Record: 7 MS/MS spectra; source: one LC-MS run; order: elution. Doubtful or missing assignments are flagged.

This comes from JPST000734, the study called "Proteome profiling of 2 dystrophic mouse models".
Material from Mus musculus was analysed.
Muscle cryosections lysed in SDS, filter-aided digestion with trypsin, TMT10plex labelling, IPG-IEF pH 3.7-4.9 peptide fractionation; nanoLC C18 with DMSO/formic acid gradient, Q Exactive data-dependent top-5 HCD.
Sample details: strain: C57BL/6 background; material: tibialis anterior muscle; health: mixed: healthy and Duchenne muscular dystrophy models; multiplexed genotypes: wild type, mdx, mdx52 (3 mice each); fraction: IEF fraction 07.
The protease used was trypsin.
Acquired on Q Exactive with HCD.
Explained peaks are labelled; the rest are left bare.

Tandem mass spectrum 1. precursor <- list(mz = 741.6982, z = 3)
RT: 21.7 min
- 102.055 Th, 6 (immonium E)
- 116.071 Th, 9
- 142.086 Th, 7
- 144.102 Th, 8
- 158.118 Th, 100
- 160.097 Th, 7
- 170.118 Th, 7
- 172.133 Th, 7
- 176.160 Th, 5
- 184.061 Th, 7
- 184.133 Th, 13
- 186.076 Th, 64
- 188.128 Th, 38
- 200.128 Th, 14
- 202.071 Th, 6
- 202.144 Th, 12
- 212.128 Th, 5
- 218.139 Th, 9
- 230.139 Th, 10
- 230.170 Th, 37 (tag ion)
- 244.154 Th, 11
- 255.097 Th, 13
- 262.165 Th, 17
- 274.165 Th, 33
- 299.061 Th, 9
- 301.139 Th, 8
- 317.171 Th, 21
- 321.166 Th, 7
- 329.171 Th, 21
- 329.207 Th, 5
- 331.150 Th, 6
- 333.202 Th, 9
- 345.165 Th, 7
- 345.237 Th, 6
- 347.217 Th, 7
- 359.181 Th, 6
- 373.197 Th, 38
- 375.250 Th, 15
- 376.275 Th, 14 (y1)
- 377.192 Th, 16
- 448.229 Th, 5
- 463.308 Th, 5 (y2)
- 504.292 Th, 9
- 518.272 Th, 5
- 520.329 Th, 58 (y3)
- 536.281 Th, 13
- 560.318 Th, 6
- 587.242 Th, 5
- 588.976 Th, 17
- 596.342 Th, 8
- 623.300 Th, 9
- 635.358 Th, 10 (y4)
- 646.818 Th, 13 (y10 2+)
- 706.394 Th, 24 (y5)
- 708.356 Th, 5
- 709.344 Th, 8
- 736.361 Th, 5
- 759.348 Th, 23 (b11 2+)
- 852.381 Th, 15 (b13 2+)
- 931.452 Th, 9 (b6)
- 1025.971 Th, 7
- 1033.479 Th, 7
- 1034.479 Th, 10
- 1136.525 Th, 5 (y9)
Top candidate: [TMT6plex]-TAADK[Succinyl]DRGEEDADGSK[TMT6plex]
Estimated probability: 30%
Competing matches: other (confidence 70%)

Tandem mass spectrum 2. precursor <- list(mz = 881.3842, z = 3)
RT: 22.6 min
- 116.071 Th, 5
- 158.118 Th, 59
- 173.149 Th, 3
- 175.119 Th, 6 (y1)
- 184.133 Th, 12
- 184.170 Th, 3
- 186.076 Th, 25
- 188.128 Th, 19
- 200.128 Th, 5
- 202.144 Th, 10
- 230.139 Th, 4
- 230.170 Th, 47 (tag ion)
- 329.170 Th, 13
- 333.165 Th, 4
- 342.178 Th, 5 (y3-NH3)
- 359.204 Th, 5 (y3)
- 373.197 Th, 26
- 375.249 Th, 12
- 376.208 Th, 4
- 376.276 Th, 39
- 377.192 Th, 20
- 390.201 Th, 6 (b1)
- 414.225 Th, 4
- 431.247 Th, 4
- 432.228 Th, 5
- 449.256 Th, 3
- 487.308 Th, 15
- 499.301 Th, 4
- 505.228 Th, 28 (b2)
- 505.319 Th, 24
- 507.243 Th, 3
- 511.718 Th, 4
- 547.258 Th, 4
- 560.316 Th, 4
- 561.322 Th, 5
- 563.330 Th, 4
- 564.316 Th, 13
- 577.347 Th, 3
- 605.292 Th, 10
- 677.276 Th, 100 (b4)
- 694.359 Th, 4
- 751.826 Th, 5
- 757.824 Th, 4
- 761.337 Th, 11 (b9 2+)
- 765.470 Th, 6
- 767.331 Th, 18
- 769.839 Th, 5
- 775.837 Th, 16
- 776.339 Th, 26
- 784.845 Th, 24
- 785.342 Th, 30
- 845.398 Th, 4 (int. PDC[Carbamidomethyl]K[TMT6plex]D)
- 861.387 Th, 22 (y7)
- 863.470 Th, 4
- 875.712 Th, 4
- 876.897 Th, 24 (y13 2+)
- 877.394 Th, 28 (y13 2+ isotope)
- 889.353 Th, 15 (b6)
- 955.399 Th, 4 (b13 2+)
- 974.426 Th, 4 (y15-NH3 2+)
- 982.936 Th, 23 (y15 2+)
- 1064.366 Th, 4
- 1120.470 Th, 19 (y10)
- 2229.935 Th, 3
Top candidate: [TMT6plex]-C[Carbamidomethyl]DGDPDC[Carbamidomethyl]K[TMT6plex]DGSDEVNC[Carbamidomethyl]PSR with an M+1 precursor
Estimated probability: 99%
Competing matches: none

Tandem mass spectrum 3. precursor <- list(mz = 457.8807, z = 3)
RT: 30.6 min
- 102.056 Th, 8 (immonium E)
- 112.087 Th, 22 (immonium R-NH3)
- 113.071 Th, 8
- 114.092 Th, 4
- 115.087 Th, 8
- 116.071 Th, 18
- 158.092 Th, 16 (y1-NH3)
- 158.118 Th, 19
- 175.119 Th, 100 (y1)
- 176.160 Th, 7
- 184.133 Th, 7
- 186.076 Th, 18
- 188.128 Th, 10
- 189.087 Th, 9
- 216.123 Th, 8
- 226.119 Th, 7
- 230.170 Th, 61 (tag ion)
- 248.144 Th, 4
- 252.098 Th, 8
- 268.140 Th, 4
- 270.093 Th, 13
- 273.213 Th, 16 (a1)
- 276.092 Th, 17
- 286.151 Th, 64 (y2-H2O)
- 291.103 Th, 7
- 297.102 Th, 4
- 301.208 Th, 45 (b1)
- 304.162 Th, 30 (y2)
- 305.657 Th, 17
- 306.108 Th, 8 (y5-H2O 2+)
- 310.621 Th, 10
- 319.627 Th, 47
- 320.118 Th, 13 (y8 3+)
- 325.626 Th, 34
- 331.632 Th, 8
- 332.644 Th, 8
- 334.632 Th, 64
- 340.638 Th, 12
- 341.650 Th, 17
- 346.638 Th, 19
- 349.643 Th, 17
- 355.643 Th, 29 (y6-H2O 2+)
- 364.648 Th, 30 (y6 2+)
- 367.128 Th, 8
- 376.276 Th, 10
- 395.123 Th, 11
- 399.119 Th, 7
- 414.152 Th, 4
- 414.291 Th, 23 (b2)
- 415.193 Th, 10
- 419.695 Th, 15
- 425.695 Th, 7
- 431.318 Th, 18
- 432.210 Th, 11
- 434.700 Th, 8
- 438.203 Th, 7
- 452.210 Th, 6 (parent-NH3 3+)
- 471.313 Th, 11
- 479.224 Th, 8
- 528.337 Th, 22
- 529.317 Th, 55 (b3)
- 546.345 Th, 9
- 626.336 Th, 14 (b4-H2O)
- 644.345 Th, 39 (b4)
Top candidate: [TMT6plex]-ALDDVSAEER with a calcium ion in place of two protons (+37.947 Da); the site is not settled
Estimated probability: 90%
Competing matches: none

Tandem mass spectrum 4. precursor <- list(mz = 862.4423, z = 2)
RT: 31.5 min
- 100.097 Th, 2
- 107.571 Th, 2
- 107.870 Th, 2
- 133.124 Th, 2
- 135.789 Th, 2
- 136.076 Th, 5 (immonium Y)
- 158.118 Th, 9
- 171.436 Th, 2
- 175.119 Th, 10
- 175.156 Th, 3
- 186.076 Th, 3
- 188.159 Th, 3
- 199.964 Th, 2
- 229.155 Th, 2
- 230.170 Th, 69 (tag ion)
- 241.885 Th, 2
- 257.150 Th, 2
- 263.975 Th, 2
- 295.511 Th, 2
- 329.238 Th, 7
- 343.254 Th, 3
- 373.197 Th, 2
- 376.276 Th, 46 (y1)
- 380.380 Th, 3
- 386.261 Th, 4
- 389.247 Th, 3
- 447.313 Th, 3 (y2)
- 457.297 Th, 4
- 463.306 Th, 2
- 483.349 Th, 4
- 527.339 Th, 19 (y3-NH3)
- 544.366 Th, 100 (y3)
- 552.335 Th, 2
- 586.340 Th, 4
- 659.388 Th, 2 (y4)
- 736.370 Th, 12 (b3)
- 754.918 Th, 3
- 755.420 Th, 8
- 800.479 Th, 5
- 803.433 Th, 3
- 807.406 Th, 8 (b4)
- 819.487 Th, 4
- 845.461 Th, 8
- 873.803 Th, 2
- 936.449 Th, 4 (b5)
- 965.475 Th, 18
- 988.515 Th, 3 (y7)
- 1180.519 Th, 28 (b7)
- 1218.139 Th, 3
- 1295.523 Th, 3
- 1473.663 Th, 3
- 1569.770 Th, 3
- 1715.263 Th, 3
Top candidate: [TMT6plex]-DYK[Succinyl]AEEDPAK[TMT6plex]
Estimated probability: 90%
Competing matches: none

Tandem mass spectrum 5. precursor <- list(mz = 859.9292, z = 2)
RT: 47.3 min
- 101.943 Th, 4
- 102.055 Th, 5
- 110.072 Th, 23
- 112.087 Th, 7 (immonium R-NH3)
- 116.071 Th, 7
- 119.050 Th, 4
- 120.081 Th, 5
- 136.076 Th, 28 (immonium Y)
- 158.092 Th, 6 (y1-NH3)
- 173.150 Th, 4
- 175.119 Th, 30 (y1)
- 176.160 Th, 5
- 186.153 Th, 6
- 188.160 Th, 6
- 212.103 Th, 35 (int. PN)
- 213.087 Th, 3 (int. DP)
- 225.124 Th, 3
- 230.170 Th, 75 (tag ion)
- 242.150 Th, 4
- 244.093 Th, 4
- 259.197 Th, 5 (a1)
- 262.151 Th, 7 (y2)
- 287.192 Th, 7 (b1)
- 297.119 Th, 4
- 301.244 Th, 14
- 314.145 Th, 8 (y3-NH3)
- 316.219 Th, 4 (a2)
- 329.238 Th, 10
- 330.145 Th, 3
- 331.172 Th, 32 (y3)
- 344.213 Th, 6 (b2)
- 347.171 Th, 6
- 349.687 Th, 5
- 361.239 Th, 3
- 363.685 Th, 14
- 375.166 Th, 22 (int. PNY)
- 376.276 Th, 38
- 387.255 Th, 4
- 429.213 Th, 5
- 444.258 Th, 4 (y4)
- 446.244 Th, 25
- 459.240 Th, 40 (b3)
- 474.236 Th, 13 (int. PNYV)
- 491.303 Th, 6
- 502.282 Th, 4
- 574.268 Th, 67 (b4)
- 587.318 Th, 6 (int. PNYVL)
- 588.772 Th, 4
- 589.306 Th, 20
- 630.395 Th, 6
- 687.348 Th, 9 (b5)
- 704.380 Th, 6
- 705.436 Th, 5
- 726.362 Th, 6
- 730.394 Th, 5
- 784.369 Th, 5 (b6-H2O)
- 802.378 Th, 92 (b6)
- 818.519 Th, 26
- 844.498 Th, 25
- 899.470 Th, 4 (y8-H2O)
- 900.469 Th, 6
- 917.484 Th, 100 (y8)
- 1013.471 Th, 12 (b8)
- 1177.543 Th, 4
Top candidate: [TMT6plex]-GGDDLDPNYVLS[Dehydrated]SR
Estimated probability: 85%
Competing matches: [TMT6plex]-GGDDLDPNYVLSS[Dehydrated]R (confidence 5%)
These differ only in where the modification sits.

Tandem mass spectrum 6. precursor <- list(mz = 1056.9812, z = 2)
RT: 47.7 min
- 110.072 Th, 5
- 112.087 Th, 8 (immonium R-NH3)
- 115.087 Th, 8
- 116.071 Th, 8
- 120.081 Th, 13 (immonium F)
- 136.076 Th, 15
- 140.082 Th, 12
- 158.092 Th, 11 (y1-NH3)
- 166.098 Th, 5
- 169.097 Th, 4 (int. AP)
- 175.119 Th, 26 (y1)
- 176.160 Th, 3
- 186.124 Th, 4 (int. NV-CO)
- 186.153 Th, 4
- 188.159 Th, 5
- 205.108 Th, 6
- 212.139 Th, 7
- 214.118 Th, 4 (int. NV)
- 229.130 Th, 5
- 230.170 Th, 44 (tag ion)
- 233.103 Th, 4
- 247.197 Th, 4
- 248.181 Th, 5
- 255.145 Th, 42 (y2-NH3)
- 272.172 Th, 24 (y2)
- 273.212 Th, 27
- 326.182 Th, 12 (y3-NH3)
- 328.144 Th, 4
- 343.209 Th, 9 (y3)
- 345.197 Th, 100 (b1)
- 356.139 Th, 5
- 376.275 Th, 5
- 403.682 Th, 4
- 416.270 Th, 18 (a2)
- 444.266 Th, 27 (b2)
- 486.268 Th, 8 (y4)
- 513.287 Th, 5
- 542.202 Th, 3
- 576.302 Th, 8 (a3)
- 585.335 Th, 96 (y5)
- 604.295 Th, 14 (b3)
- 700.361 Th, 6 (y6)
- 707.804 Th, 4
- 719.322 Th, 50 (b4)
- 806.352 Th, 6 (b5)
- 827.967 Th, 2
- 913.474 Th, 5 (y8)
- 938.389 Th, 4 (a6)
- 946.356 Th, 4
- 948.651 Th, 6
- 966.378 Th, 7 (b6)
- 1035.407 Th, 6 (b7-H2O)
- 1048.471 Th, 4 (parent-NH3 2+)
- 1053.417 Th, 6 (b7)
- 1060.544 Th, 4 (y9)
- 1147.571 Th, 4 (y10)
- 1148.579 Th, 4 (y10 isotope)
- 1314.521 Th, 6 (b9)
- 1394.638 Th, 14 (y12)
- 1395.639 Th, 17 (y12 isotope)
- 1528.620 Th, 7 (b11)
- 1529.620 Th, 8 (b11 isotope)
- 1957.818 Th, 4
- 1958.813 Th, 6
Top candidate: [TMT6plex]-DVC[Carbamidomethyl]DSC[Carbamidomethyl]SFNVDVE[Methyl]APR
Estimated probability: 90%
Competing matches: none

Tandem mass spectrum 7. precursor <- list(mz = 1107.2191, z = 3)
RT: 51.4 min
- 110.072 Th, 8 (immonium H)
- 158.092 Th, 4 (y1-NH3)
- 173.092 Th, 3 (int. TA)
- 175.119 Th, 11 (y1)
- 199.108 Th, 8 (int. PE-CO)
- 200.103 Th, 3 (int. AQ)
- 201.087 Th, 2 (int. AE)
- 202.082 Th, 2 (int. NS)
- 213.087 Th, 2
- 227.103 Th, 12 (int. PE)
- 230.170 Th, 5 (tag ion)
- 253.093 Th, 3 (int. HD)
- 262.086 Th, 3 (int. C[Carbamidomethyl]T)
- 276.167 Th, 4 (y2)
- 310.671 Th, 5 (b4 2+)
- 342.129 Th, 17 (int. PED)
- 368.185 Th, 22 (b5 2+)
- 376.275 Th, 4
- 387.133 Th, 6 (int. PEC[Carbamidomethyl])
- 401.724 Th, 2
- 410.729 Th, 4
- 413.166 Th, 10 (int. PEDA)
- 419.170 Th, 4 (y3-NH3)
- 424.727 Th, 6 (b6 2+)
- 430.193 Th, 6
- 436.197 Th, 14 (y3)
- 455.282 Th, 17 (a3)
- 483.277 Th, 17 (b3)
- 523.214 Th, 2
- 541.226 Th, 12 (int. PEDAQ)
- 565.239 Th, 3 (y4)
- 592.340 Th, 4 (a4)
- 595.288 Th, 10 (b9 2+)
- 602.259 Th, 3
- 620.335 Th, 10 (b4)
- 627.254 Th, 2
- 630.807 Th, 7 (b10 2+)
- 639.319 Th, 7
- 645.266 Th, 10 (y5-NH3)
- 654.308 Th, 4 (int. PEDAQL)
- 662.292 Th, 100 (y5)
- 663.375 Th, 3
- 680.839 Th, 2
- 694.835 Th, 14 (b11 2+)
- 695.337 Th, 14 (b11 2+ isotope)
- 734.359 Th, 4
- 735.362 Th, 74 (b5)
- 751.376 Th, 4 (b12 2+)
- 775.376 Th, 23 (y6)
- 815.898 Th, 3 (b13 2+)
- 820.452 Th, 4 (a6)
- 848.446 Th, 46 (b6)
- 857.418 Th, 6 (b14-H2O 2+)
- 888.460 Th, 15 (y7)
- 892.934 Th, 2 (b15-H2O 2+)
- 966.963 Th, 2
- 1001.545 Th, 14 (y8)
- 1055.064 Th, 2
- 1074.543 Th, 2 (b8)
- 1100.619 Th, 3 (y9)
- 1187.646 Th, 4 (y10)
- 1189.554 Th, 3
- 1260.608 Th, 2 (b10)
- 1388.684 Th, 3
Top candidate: [TMT6plex]-D[Dehydrated]GVHDIPEDAQLETAENSSVIIIPEC[Carbamidomethyl]TR
Estimated probability: 85%
Competing matches: other (confidence 15%)